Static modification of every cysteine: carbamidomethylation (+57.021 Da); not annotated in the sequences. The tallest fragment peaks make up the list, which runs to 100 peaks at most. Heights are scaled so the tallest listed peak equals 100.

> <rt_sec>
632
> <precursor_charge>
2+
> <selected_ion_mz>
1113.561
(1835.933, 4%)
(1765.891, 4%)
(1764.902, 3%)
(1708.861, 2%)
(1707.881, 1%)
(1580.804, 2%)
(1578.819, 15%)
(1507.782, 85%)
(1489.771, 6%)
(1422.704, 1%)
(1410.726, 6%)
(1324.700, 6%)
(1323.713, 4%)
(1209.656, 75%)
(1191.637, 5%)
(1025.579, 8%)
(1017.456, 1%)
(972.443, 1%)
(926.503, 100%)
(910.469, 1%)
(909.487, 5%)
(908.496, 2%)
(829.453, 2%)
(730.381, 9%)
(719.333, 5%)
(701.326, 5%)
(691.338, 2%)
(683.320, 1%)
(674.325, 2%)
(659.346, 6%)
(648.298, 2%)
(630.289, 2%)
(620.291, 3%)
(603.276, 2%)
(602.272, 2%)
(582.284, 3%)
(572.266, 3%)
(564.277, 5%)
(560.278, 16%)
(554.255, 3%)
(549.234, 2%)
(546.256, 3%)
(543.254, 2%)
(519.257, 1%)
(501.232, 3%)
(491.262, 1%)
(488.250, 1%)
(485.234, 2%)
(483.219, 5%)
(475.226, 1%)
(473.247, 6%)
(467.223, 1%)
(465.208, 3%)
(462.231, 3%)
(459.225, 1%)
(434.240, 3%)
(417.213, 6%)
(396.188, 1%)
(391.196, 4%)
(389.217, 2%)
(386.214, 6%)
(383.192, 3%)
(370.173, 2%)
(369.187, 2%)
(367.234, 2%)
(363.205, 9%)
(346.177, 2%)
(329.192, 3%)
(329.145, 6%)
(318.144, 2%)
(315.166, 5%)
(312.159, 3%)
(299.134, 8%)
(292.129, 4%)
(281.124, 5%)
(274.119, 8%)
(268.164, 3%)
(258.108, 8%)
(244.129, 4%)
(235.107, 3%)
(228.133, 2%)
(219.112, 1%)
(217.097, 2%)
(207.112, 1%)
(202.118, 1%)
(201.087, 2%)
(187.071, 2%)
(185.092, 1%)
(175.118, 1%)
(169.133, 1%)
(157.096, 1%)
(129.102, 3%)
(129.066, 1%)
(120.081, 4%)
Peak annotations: 120.081 imm F; 129.066 internal-AG; 129.102 internal-GV-CO; 157.096 internal-GV; 175.118 y1; 185.092 internal-PS; 187.071 internal-GE; 201.087 internal-EA; 207.112 a2; 217.097 b2-H2O; 228.133 internal-GVA; 235.107 b2; 244.129 internal-SGV; 258.108 internal-AGE; 268.164 internal-PVA; 274.119 b3-H2O; 281.124 internal-PSN-H2O; 292.129 b3; 299.134 internal-PSN; 315.166 internal-SGVA; 329.145 internal-AGEA; 329.192 y3; 367.234 internal-VPVA; 369.187 y4-NH3; 370.173 internal-APSN; 386.214 y4; 391.196 b4; 396.188 internal-PSNP; 434.240 a5; 462.231 b5; 473.247 y5; 483.219 internal-PSNPS; 491.262 a6; 519.257 b6; 543.254 y6-NH3; 560.278 y6; 582.284 internal-PSNPSV; 630.289 b7-H2O; 648.298 b7; 659.346 y7; 691.338 a8; 701.326 b8-H2O; 719.333 b8; 730.381 y8; 829.453 y9; 908.496 y10-H2O; 909.487 y10-NH3; 926.503 y10; 1017.456 b11; 1025.579 y11; 1191.637 y13-H2O; 1209.656 y13; 1323.713 y14; 1410.726 y15; 1489.771 y16-H2O; 1507.782 y16; 1578.819 y17; 1707.881 y18; 1764.902 y19; 1835.933 y20
Ranking:
1) FSGVAGEAPSNPSVPVAVSSGPGR: 99%
Formula: C96H152N28O33
Calculated mass: 2225.1077 Da

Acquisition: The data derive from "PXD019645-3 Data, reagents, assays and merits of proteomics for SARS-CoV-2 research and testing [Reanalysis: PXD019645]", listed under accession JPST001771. Sample conditions: material: cells. Proteins were subjected to digestion with trypsin. MS used: Orbitrap Fusion Lumos.